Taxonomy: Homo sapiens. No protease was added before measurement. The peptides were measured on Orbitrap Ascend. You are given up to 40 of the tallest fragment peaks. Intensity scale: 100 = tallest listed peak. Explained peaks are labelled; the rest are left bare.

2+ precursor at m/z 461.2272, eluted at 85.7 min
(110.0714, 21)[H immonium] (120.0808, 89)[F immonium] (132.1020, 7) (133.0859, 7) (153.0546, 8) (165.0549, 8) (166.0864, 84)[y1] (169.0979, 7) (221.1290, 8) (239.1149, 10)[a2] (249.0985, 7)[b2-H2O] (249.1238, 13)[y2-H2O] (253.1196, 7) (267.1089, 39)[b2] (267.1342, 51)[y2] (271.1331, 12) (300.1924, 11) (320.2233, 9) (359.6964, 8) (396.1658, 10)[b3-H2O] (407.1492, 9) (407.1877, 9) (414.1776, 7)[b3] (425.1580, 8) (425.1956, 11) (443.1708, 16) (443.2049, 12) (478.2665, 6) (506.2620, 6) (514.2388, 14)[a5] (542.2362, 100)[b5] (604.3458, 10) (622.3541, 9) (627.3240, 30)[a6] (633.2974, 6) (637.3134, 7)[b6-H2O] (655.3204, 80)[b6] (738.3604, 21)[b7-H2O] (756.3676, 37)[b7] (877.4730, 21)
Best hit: HEFGAITF [almost certain]
Calculated monoisotopic mass: 920.4392 Da | Bonds covered: 5 of 7 | Order not fixed by the main ion series: H1-E2, G4-A5